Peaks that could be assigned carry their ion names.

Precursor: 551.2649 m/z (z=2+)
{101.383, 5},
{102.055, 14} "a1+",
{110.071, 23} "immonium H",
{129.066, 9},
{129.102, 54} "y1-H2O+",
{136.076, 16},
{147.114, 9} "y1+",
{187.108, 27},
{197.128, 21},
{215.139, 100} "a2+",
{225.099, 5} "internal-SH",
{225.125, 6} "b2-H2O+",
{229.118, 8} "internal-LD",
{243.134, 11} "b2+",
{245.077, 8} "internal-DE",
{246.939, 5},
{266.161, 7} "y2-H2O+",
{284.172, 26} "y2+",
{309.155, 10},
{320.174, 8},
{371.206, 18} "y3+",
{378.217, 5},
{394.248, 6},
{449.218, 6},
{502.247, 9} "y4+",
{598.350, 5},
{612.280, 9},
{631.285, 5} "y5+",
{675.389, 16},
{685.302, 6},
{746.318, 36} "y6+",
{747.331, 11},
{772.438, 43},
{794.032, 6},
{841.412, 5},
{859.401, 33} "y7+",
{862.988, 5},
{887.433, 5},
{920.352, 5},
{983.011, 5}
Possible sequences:
1. EILDEMSHK (confident)
Modified residues: none
Elemental formula: C46H76N12O17S
Calculated mass: 1100.5172 Da
Error: -1.8 ppm
Explained intensity: 61%
Bond coverage: 7 of 8
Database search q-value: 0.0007
Protein: Dihydroxyacetone phosphate acyltransferase (GNPAT, O15228)
Residues: 105-113
Protein's organism: Homo sapiens
Residues whose order the peaks leave open: E1-I2

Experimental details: The sample material stems from Homo sapiens. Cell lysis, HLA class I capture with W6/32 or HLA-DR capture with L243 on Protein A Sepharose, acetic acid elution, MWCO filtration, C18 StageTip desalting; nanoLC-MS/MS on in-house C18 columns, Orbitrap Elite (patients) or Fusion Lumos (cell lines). These peptides were analyzed without prior protease digestion. Precursors were fragmented using HCD.